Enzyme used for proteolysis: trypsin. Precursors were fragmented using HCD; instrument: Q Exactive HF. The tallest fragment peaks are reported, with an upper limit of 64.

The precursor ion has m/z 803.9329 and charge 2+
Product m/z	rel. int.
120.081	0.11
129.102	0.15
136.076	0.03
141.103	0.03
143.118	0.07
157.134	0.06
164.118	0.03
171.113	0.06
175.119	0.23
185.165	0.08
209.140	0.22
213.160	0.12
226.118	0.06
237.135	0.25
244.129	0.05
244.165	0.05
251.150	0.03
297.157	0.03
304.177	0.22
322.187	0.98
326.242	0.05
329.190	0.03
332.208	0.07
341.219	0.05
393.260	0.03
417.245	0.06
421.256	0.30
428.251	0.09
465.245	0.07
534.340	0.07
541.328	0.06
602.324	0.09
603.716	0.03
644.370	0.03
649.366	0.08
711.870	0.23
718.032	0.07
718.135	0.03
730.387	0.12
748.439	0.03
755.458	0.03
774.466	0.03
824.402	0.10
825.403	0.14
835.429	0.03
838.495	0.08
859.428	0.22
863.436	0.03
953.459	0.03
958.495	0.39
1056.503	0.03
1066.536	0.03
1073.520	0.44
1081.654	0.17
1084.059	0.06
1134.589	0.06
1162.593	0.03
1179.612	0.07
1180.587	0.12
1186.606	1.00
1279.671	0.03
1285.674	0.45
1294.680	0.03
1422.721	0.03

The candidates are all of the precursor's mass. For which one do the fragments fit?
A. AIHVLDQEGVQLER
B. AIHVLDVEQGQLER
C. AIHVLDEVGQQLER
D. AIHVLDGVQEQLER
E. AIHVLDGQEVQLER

The peptide is AIHVLDVEQGQLER (B). Matched ions (b and y): 13 for A, 16 for B, 13 for C, 12 for D and 13 for E.

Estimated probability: 99%
Assigned peaks:
mz,ion
157.13,a2+
175.12,y1+
185.17,int. VL-CO
209.14,int. HV-CO
213.16,int. VL
237.14,int. HV
251.15,int. IH
304.18,b3-H2O+
322.19,b3+
393.26,a4+
417.25,y3+
421.26,b4+
465.25,int. HVLD
534.34,b5+
602.32,y5+
649.37,b6+
711.87,y12++
730.39,y6+
748.44,b7+
859.43,y7+
958.50,y8+
1056.50,y9-NH3+
1073.52,y9+
1186.61,y10+
1285.67,y11+
1422.72,y12+